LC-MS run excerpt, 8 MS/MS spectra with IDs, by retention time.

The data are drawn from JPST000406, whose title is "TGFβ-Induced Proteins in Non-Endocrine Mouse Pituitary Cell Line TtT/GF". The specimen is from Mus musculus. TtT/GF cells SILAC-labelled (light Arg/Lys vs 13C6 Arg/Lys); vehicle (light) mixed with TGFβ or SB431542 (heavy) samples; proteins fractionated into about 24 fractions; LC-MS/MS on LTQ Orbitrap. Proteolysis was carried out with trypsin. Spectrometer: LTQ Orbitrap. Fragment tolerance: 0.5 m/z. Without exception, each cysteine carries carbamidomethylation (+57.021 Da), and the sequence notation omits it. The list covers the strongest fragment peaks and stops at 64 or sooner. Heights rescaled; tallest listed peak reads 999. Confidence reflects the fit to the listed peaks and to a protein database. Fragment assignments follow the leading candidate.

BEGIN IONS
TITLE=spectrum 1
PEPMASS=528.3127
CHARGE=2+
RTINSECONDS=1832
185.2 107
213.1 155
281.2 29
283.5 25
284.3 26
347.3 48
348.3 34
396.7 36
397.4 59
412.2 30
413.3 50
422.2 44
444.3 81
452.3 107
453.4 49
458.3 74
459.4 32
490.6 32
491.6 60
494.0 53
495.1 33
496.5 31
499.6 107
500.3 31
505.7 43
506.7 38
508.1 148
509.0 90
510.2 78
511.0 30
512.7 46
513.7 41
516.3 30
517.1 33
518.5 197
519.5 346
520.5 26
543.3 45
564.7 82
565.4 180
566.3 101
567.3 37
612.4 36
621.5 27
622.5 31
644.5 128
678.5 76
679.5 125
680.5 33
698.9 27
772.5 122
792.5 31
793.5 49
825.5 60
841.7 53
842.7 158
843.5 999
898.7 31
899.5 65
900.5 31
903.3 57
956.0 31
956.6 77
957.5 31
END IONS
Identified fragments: 281.2 -> y(3) +GAK(+6) | 444.3 -> y(4) +Y | 644.5 -> y(6) +TV | 772.5 -> y(7) +Q | 843.5 -> y(8) +A | 956.6 -> y(9) +I | 213.1 -> b(2) +VI | 284.3 -> b(3) +A | 612.4 -> b(6) +QTV | 825.5 -> y(8)-H2O | 185.2 -> a(2) | 519.5 -> parent-H2O^2 | 957.5 -> y(9) isotope
Proposed peptide: VIAQTVYGAK(+6)
Certainty: high
Competing matches: nothing close
Monoisotopic mass: 1054.6118 Da
Mass error: -0.9 ppm
Intensity explained: 42%
Bonds covered: 6 of 9

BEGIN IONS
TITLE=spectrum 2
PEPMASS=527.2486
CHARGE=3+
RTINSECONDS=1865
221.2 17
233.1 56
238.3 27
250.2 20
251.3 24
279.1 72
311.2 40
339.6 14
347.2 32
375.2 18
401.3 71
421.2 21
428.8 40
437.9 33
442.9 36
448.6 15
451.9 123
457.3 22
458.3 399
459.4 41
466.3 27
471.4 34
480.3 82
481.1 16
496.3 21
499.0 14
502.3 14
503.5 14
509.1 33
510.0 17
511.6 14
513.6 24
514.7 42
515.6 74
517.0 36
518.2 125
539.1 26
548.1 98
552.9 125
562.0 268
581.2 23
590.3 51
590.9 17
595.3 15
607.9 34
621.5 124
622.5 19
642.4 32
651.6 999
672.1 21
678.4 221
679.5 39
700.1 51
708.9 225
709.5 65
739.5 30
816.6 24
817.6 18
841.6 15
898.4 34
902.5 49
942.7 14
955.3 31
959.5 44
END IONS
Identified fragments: 238.3 -> y(2) +GR(+6) | 401.3 -> y(3) +Y | 458.3 -> y(4) +G | 621.5 -> y(5) +Y | 311.2 -> y(5)^2 | 678.4 -> y(6) +G | 421.2 -> y(7)^2 +Y | 898.4 -> y(8) +G | 607.9 -> y(11)^2 +R(+6)PG | 651.6 -> y(12)^2 +S | 708.9 -> y(13)^2 +D | 279.1 -> b(2) +YD | 739.5 -> b(7) | 902.5 -> b(8) +Y | 451.9 -> b(8)^2 | 959.5 -> b(9) +G | 480.3 -> b(9)^2 | 562.0 -> b(10)^2 +Y | 590.3 -> b(11)^2 +G | 552.9 -> b(10)-H2O^2 | 459.4 -> y(4) isotope | 622.5 -> y(5) isotope | 679.5 -> y(6) isotope
Proposed peptide: YDSR(+6)PGGYGYGYGR(+6)
Certainty: high
Competing matches: nothing close
Monoisotopic mass: 1578.7254 Da
Mass error: -0.9 ppm
Intensity explained: 71%
Bonds covered: 10 of 13

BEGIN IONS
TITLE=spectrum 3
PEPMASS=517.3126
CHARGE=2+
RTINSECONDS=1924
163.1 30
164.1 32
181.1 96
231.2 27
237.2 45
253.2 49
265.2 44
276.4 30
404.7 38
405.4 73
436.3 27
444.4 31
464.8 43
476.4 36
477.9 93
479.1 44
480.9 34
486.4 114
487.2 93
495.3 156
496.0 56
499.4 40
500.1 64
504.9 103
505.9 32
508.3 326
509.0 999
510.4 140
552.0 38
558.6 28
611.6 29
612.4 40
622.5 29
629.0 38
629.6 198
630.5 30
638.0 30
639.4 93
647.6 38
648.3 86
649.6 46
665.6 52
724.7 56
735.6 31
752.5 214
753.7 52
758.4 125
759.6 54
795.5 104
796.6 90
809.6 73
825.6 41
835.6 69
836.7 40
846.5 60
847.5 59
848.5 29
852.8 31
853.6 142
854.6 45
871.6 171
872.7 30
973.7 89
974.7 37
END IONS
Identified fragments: 181.1 -> y(1) +R(+6) | 629.6 -> y(5) | 758.4 -> y(6) +E | 871.6 -> y(7) +L | 276.4 -> b(2) +R(+6)L | 405.4 -> b(3) +E | 476.4 -> b(4) +A | 639.4 -> b(5) +Y | 752.5 -> b(6) +L | 853.6 -> b(7) +T | 163.1 -> y(1)-H2O | 164.1 -> y(1)-NH3 | 265.2 -> y(2)-NH3 | 612.4 -> y(5)-NH3 | 835.6 -> b(7)-H2O | 508.3 -> parent-H2O^2 | 630.5 -> y(5) isotope | 753.7 -> b(6) isotope | 759.6 -> y(6) isotope | 872.7 -> y(7) isotope
Proposed peptide: R(+6)LEAYLTR(+6)
Certainty: high
Competing matches: nothing close
Monoisotopic mass: 1032.6119 Da
Mass error: -1.2 ppm
Intensity explained: 36%
Bonds covered: 7 of 7

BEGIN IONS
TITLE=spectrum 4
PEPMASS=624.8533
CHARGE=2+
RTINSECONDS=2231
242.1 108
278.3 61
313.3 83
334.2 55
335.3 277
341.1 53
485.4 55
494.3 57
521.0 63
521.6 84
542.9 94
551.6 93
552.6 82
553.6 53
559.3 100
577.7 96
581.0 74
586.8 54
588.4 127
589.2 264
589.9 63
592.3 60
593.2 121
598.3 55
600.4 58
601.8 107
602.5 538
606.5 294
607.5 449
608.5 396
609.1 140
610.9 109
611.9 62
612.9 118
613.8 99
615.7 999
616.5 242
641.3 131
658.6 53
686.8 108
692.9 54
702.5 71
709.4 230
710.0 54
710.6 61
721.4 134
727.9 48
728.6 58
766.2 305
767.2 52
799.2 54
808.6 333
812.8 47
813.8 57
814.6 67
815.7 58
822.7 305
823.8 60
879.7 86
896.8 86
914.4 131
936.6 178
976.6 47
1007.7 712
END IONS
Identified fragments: 278.3 -> y(2) +PR(+6) | 335.3 -> y(3) +G | 721.4 -> y(7) | 808.6 -> y(8) +S | 936.6 -> y(9) +Q | 1007.7 -> y(10) +A | 242.1 -> b(2) +LQ | 313.3 -> b(3) +A | 641.3 -> b(6) +QSL | 914.4 -> b(9) +SSV | 615.7 -> parent-H2O^2
Proposed peptide: LQAQSLSSVGPR(+6)
Certainty: high
Competing matches: nothing close
Monoisotopic mass: 1247.6929 Da
Mass error: -0.7 ppm
Intensity explained: 33%
Bonds covered: 7 of 11

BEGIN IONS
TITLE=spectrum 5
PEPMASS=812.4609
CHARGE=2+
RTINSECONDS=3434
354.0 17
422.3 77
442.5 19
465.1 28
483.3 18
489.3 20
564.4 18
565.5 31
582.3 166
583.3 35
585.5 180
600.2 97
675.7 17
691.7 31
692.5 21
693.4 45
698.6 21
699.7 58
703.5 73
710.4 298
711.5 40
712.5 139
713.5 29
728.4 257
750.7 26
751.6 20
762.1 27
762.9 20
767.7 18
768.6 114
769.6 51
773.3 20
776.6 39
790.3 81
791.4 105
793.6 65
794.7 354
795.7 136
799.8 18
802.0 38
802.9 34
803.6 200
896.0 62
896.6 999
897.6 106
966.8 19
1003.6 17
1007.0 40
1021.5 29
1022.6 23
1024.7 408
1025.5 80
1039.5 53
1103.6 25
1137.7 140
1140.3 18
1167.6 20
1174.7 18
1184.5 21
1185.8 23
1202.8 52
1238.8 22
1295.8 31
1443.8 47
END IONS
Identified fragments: 422.3 -> y(3) +QIR(+6) | 585.5 -> y(4) +Y | 698.6 -> y(5) +L | 896.6 -> y(7) +PT | 1024.7 -> y(8) +Q | 1137.7 -> y(9) +L | 1238.8 -> y(10) +T | 1295.8 -> y(11) +G | 712.5 -> y(12)^2 +Q | 600.2 -> b(6) | 728.4 -> b(7) +Q | 1039.5 -> b(10) +PTL | 1202.8 -> b(11) +Y | 1443.8 -> b(13) +QI | 582.3 -> b(6)-H2O | 710.4 -> b(7)-H2O | 1021.5 -> b(10)-H2O | 1185.8 -> b(11)-NH3 | 803.6 -> parent-H2O^2 | 897.6 -> y(7) isotope | 1025.5 -> y(8) isotope
Proposed peptide: VTQGTLQPTLYQIR(+6)
Certainty: high
Competing matches: nothing close
Monoisotopic mass: 1622.9087 Da
Mass error: -0.9 ppm
Intensity explained: 64%
Bonds covered: 10 of 13

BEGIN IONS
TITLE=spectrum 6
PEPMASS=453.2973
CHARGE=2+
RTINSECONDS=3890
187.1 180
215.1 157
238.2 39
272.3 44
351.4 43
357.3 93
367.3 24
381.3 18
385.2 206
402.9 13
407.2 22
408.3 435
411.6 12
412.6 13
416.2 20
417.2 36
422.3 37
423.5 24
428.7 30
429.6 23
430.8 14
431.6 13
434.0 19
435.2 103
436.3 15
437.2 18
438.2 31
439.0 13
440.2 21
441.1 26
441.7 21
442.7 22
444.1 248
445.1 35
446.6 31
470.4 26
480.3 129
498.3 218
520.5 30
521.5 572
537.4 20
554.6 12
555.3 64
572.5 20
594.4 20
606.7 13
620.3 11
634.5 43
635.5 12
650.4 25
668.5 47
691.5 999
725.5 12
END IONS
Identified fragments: 238.2 -> y(2) +GR(+6) | 351.4 -> y(3) +L | 408.3 -> y(4) +G | 521.5 -> y(5) +L | 634.5 -> y(6) +I | 691.5 -> y(7) +G | 215.1 -> b(2) +TL | 272.3 -> b(3) +G | 385.2 -> b(4) +I | 498.3 -> b(5) +L | 555.3 -> b(6) +G | 668.5 -> b(7) +L | 367.3 -> b(4)-H2O | 480.3 -> b(5)-H2O | 650.4 -> b(7)-H2O | 187.1 -> a(2) | 357.3 -> a(4) | 470.4 -> a(5) | 444.1 -> parent-H2O^2 | 635.5 -> y(6) isotope
Proposed peptide: TLGILGLGR(+6)
Certainty: fairly high
Competing matches: nothing close
Monoisotopic mass: 904.5801 Da
Mass error: -0.1 ppm
Intensity explained: 82%
Bonds covered: 6 of 8

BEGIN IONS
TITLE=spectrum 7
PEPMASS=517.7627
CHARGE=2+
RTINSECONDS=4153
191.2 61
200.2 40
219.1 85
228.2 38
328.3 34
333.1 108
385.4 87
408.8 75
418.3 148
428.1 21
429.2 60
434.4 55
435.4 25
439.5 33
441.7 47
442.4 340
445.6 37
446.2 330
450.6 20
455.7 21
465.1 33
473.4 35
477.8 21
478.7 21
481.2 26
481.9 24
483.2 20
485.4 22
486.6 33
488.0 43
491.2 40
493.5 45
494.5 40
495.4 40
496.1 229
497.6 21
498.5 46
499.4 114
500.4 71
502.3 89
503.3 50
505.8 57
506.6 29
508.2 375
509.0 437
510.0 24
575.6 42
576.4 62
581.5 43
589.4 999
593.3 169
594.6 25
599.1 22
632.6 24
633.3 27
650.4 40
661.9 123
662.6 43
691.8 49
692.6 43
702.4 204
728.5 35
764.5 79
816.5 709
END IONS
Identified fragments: 328.3 -> y(2) +FR(+6) | 385.4 -> y(3) +G | 442.4 -> y(4) +G | 589.4 -> y(5) +F | 702.4 -> y(6) +I | 816.5 -> y(7) +N | 219.1 -> b(2) +SM | 333.1 -> b(3) +N | 446.2 -> b(4) +I | 593.3 -> b(5) +F | 650.4 -> b(6) +G | 429.2 -> b(4)-NH3 | 576.4 -> b(5)-NH3 | 633.3 -> b(6)-NH3 | 191.2 -> a(2) | 418.3 -> a(4) | 509.0 -> parent-H2O^2
Proposed peptide: SMNIFGGFR(+6)
Certainty: high
Competing matches: nothing close
Monoisotopic mass: 1033.5111 Da
Mass error: -0.2 ppm
Intensity explained: 61%
Bonds covered: 6 of 8

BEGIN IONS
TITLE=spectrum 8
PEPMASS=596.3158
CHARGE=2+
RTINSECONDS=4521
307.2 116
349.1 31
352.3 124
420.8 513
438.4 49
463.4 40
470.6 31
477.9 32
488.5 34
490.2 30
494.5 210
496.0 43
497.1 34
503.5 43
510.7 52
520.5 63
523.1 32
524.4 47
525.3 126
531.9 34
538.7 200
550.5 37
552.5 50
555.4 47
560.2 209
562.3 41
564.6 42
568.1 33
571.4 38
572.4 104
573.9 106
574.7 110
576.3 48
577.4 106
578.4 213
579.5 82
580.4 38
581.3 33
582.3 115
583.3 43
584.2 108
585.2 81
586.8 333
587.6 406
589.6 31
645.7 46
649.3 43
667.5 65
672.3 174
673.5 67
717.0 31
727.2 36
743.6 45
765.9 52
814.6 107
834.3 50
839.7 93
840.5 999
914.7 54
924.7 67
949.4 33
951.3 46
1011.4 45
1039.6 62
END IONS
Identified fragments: 438.4 -> y(4) | 525.3 -> y(5) +S | 672.3 -> y(6) +F | 743.6 -> y(7) +A | 840.5 -> y(8) +P | 420.8 -> y(8)^2 | 494.5 -> y(9)^2 +F | 352.3 -> b(3) +FGF | 520.5 -> b(5) +PA | 667.5 -> b(6) +F | 924.7 -> b(9) +SGI | 649.3 -> b(6)-H2O | 587.6 -> parent-H2O^2 | 673.5 -> y(6) isotope
Proposed peptide: FGFPAFSGISR(+6)
Certainty: high
Competing matches: nothing close
Monoisotopic mass: 1190.6180 Da
Mass error: -0.8 ppm
Intensity explained: 46%
Bonds covered: 7 of 10